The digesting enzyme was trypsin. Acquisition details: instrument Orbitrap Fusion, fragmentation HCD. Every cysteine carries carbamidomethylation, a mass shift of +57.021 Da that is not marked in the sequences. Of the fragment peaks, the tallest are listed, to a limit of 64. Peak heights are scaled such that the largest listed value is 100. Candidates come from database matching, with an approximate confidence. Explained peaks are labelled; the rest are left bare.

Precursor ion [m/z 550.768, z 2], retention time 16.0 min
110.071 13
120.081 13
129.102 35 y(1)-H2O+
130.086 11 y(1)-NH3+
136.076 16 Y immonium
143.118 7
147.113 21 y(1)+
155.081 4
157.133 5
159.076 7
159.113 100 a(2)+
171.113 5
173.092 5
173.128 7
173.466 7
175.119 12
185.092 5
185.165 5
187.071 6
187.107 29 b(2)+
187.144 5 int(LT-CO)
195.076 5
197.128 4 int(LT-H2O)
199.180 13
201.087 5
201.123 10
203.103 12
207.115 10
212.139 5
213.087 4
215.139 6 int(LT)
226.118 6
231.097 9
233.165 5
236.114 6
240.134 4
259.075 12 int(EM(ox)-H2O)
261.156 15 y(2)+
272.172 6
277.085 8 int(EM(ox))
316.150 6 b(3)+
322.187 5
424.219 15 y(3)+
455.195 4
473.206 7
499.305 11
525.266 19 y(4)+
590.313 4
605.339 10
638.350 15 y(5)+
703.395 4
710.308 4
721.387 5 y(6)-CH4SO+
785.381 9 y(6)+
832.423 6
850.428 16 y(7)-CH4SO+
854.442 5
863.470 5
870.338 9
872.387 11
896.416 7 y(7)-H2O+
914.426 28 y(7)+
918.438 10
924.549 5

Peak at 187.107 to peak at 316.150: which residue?
The spacing comes out at 129.043. That corresponds to glutamate (E), residue mass 129.043.

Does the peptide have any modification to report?
Yes, the following: oxidation on M4.

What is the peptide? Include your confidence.
1. SVEM(ox)LTYNK | 99%